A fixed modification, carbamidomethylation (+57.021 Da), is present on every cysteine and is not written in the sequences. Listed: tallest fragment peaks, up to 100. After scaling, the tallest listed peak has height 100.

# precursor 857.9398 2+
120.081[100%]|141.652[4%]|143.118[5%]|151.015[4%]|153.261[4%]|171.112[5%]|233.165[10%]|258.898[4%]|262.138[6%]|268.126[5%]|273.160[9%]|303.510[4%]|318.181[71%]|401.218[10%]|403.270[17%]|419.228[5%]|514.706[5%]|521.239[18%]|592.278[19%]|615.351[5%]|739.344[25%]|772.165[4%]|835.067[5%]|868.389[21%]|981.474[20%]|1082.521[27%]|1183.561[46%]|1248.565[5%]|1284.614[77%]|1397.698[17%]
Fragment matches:
y2 +DK: 262.138
y4 +MQ: 521.239
y5 +A: 592.278
y6 +F: 739.344
y7 +E: 868.389
y8 +L: 981.474
y9 +T: 1082.521
y10 +T: 1183.561
y11 +T: 1284.614
y12 +I: 1397.698
b2 +LG: 171.112
b3 +F: 318.181
b6-H2O: 615.351
a2: 143.118
int GFIT: 419.228
imm F: 120.081
Match: LGFITTTLEFAMQDK, probability 99%
Elemental formula: C78H123N17O24S
Calculated monoisotopic mass: 1713.8648 Da
Precursor error: +0.2 ppm
Bonds covered: 11 of 14
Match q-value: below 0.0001

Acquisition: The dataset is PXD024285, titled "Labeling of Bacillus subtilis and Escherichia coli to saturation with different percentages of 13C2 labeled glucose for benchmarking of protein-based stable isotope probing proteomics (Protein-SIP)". The study's record names Escherichia coli and Bacillus subtilis subsp. subtilis 6051-HGW. Sample conditions: strain: ATCC 6051; material: cells; medium: Bacillus minimal medium with glucose; treatment: glucose-2-13C labeling; dose: 0% 13C2 glucose (natural abundance). Digestion enzyme: trypsin. Spectra from Q Exactive Plus, fragmentation method HCD.